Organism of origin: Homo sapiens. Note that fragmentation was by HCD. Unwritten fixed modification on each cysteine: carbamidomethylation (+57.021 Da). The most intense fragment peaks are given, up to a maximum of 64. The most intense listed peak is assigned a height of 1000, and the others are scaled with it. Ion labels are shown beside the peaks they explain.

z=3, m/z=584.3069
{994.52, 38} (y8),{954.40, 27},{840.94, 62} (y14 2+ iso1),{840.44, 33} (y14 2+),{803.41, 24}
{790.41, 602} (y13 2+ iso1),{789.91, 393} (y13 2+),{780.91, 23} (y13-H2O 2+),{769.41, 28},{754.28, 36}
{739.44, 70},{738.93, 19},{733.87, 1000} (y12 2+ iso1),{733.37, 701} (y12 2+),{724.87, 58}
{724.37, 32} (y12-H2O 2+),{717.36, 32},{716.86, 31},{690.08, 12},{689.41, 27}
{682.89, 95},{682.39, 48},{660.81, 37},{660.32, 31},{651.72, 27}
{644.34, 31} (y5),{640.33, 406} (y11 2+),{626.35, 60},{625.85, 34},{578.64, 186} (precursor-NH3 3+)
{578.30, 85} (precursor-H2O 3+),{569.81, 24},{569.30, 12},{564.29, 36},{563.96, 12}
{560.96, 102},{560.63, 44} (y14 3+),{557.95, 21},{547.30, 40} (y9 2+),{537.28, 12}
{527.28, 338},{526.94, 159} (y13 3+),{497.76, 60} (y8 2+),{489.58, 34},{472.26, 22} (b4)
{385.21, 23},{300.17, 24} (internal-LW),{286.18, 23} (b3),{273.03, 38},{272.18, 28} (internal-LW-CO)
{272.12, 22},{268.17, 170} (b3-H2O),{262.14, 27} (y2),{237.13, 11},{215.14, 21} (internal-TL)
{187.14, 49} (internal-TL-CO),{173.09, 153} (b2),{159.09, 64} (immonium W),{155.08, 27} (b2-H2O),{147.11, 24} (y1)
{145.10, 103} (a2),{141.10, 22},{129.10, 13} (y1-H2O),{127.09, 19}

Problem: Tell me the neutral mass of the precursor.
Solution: 1749.899 Da, found by subtracting 1.00728 from the m/z and multiplying the difference by 3.

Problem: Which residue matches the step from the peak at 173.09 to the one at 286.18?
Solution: With a residue mass of 113.08, leucine or isoleucine (L/I) matches the gap of 113.09.

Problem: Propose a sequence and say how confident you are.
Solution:
1) ATLWDAVGHRPVWDK [0.99]